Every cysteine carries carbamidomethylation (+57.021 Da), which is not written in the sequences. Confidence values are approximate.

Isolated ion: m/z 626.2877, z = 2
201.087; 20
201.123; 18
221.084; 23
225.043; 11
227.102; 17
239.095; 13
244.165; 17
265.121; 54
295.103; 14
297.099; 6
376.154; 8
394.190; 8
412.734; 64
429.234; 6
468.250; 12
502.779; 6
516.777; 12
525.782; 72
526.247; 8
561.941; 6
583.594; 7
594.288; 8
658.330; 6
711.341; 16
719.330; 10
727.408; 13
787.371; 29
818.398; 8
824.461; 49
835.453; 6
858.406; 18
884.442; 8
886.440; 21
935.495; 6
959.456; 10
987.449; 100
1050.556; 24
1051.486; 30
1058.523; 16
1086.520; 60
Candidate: AEPRQEFEVM(ox)
Confidence: 0.99
PTMs: oxidation on M10 | Elemental formula: C53H82N14O19S | Calculated monoisotopic mass: 1250.5601 Da | Mass error: +0.6 ppm | Matched intensity: 48% | Cleavages seen: 5 of 9 | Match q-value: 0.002 | Protein: Microtubule-associated protein tau (MAPT, P10636) | Protein positions: 2-11 | Neutral mass: 1250.561 Da | Cleavage: one end was not made by the enzyme | Order not fixed by the main ion series: A1-E2, P3-E6
Annotated peaks:
201.087; 20 (b2)
201.123; 18 (y2-CH4SO)
221.084; 23 (n/a)
225.043; 11 (n/a)
227.102; 17 (n/a)
239.095; 13 (n/a)
244.165; 17 (n/a)
265.121; 54 (y2)
295.103; 14 (n/a)
297.099; 6 (n/a)
376.154; 8 (y3-H2O)
394.190; 8 (n/a)
412.734; 64 (n/a)
429.234; 6 (n/a)
468.250; 12 (n/a)
502.779; 6 (n/a)
516.777; 12 (n/a)
525.782; 72 (n/a)
526.247; 8 (y8^2+)
561.941; 6 (n/a)
583.594; 7 (n/a)
594.288; 8 (p-CH4SO^2+)
658.330; 6 (int PRQEF)
711.341; 16 (b6)
719.330; 10 (n/a)
727.408; 13 (n/a)
787.371; 29 (int PRQEFE)
818.398; 8 (n/a)
824.461; 49 (n/a)
835.453; 6 (n/a)
858.406; 18 (b7)
884.442; 8 (n/a)
886.440; 21 (n/a)
935.495; 6 (n/a)
959.456; 10 (a8)
987.449; 100 (b8)
1050.556; 24 (n/a)
1051.486; 30 (y8)
1058.523; 16 (a9)
1086.520; 60 (b9)

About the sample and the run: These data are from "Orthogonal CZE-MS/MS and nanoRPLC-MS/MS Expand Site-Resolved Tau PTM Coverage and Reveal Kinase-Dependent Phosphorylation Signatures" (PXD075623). organism=Homo sapiens. Experimental condition: material: recombinant tau protein; treatment: GSK3β in vitro phosphorylation; tau isoform: 2N4R. Enzyme used for proteolysis: trypsin. Instrument: Orbitrap Exploris 480, HCD.